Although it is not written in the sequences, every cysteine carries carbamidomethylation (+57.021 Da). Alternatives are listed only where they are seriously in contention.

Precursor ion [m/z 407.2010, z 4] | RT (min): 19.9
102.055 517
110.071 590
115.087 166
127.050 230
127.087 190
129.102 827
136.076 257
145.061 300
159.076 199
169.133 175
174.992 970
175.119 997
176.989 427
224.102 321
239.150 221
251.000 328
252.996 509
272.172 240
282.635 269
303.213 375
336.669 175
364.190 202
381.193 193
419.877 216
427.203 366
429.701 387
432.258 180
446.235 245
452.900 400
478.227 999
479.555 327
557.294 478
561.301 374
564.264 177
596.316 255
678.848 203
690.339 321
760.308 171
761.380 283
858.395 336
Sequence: DGPVRPQN[Deamidated]AEEEKR
Probability correct: 60%
Other contenders: DGPVRPQ[Deamidated]NAEEEKR (25%); none of these (15%)
Source protein: Zinc transporter SLC39A7 (SLC39A7, Q92504) | Protein positions: 298-311 | Taxon: Homo sapiens | Neutral mass: 1624.775 Da
What each peak is for the leading candidate: 175.119 = y1; 102.055 = immonium E; 452.900 = y11+++; 429.701 = y7-H2O++; 303.213 = y2; 561.301 = y4; 858.395 = y7-H2O; 690.339 = y5; 145.061 = a2; 761.380 = y6; 419.877 = y10+++; 678.848 = y11++; 364.190 = y12++++; 381.193 = y6++; 432.258 = y3; 336.669 = y5-H2O++

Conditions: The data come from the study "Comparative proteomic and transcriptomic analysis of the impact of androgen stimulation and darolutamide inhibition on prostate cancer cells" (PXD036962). Sample: Homo sapiens. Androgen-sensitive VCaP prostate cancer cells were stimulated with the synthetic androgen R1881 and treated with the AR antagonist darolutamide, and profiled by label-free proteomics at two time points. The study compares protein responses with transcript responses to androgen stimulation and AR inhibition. Experimental condition: strain: VCaP; material: prostate cancer cell line. Digestion was done with trypsin. Acquisition details: instrument Q Exactive Plus, fragmentation HCD.